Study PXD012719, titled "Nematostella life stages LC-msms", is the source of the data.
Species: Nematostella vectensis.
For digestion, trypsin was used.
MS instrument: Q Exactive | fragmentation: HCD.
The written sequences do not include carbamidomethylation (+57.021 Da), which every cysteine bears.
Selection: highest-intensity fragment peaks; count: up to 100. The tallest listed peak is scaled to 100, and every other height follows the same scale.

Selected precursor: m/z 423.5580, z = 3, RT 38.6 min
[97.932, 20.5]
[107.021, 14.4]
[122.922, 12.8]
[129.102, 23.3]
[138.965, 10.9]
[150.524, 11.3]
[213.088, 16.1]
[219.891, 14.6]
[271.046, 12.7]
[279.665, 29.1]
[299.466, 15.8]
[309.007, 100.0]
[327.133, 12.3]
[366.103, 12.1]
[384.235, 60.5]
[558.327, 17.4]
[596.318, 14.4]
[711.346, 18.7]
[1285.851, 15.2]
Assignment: RLNPDDPADKK (0.90)
Modifications: none
Theoretical neutral mass: 1267.6521 Da
Bond coverage: 3 of 10
Source protein: Elongation factor 1-gamma (NEMVEDRAFT_v1g178546, A7RIW1)
Organism: Nematostella vectensis
Measured neutral mass: 1267.652 Da
Fragment matches: 129.102 is y1-18, 279.665 is y5^2, 327.133 is int. NPD, 384.235 is b3, 558.327 is y5, 596.318 is b5, 711.346 is b6